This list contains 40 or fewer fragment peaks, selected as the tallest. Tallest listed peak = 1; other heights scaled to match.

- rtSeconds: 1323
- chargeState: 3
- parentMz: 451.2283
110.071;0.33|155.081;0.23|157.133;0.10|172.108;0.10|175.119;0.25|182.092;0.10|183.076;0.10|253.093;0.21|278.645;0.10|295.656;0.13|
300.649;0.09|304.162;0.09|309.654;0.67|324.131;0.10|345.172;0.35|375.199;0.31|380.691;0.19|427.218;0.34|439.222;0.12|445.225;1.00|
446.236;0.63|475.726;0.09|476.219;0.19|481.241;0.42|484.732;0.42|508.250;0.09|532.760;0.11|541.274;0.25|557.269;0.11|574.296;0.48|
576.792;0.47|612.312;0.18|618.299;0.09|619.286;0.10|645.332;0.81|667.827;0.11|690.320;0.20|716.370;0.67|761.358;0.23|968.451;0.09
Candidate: QAAIDHAAQAAER, near certain
Elemental formula: C55H90N20O20
Monoisotopic mass: 1350.6640 Da
Mass error: -0.7 ppm
Backbone bonds with an ion: 12 of 12
Observed mass: 1350.663 Da
Identified fragments: 110.07 = imm H; 172.11 = a2; 175.12 = y1; 182.09 = b2-H2O; 183.08 = b2-NH3; 253.09 = internal-DH; 278.65 = y5-H2O²⁺; 304.16 = y2; 309.65 = b6-H2O²⁺; 324.13 = internal-DHA; 345.17 = b7-H2O²⁺; 375.20 = y3; 380.69 = b8-H2O²⁺; 427.22 = y8²⁺; 445.23 = parent-H2O³⁺; 446.24 = y4; 475.73 = y9-H2O²⁺; 476.22 = y9-NH3²⁺; 481.24 = b5-H2O; 484.73 = y9²⁺; 532.76 = y10-NH3²⁺; 541.27 = y10²⁺; 557.27 = y5-NH3; 574.30 = y5; 576.79 = y11²⁺; 612.31 = y12²⁺; 618.30 = b6-H2O; 619.29 = b6-NH3; 645.33 = y6; 690.32 = b7-NH3; 716.37 = y7; 761.36 = b8-NH3; 968.45 = y9

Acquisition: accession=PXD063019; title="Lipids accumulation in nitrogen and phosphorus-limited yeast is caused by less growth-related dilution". Organisms in this study: Yarrowia lipolytica and Rhodotorula toruloides. Sample conditions: strain: IFO0880; material: cells; method: label-free data-dependent acquisition, Orbitrap Fusion Lumos. For digestion, trypsin was used. Tandem mass spectra were obtained by HCD.